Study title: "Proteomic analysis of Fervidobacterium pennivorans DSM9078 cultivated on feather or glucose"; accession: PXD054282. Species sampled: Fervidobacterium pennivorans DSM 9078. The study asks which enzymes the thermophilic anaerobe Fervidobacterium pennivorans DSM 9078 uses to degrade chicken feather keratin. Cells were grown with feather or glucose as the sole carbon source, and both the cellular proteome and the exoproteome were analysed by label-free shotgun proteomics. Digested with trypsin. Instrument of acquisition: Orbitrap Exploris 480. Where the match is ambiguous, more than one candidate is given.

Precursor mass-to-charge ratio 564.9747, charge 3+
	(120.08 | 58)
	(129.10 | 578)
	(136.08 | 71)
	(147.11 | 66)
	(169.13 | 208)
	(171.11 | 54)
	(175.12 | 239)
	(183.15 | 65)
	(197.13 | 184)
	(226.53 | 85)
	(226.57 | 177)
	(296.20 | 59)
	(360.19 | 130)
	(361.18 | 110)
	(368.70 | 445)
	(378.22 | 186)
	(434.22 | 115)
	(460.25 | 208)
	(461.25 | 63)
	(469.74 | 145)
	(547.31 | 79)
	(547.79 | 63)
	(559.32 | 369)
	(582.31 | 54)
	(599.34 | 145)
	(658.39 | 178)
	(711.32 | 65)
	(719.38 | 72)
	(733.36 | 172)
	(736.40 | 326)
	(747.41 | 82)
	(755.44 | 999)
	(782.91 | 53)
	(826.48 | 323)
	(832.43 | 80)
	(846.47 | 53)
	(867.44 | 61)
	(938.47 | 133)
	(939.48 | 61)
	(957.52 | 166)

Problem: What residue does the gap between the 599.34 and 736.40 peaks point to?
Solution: The separation is 137.06, consistent with histidine (H) at residue mass 137.06.

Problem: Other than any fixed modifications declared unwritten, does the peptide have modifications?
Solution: No, none.

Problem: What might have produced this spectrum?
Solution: KVEIEHMAPVVVGER
Confidence: 99%

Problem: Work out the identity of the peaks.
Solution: 175.12 -> y(1) +R; 361.18 -> y(3) +GE; 460.25 -> y(4) +V; 559.32 -> y(5) +V; 658.39 -> y(6) +V; 755.44 -> y(7) +P; 378.22 -> y(7)++; 826.48 -> y(8) +A; 957.52 -> y(9) +M; 547.79 -> y(10)++ +H; 782.91 -> y(14)++; 599.34 -> b(5); 736.40 -> b(6) +H; 368.70 -> b(6)++; 867.44 -> b(7) +M; 434.22 -> b(7)++; 938.47 -> b(8) +A; 469.74 -> b(8)++; 582.31 -> b(5)-NH3; 719.38 -> b(6)-NH3; 360.19 -> b(6)-NH3++; 169.13 -> internal PV-CO; 197.13 -> internal PV; 296.20 -> internal PVV